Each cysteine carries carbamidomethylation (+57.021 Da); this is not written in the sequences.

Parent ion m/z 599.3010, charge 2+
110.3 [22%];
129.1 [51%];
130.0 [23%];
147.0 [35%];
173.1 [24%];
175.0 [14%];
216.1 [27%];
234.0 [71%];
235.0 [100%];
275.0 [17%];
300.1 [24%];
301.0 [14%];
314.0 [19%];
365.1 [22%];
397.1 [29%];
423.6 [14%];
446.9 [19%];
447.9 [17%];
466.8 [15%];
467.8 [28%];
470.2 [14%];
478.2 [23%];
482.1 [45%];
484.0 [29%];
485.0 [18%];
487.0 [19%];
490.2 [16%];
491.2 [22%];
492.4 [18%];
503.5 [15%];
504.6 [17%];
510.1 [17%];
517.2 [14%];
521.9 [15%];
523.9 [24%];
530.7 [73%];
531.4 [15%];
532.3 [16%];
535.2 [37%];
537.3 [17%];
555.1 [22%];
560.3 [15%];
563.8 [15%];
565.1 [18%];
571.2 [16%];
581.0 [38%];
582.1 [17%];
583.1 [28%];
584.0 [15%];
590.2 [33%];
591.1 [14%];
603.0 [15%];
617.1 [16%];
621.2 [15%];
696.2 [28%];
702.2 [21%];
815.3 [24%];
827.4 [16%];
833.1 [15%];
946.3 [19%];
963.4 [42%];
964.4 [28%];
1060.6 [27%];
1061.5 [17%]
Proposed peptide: HPPSDSVLMSK
Assignment confidence: firm, 99%
Runners-up: none
Modified residues: none
Elemental formula: C51H84N14O17S
Precursor mass error: +1.2 ppm
Share of listed intensity explained: 41%
Cleavage: one end was not made by the enzyme
Order not fixed by the main ion series: P3-S6
Marked peaks: y(1)-H2O at 129.1, y(1) at 147.0, y(2)-H2O at 216.1, y(2) at 234.0, b(2) at 235.0, y(3) at 365.1, y(4) at 478.2, y(9)(2+) at 482.1, y(10)(2+) at 530.7, p-H2O(2+) at 590.2, b(6) at 621.2, b(7)-H2O at 702.2, b(8)-H2O at 815.3, b(9)-H2O or y(9)-NH3 at 946.3, y(9) at 963.4, y(10) at 1060.6, y(10) M+1 at 1061.5

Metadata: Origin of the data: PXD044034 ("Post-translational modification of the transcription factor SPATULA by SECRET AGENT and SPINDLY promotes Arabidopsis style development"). The sample was prepared from Arabidopsis thaliana. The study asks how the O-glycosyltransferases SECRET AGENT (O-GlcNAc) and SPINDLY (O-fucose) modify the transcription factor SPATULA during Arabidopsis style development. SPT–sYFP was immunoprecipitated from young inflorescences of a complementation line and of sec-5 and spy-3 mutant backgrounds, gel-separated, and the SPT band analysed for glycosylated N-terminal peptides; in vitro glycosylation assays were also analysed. GFP-Trap immunoprecipitation of SPT–sYFP from inflorescence buds, SDS-PAGE, in-gel trypsin digestion; nanoLC-MS/MS on C18 (HSS T3) with Orbitrap Eclipse/Fusion, positive mode, DDA with HCD MS2 in ion trap. Protease: trypsin. Fragment ions were generated by HCD. Low-resolution MS/MS; allow 0.5 m/z on fragment masses.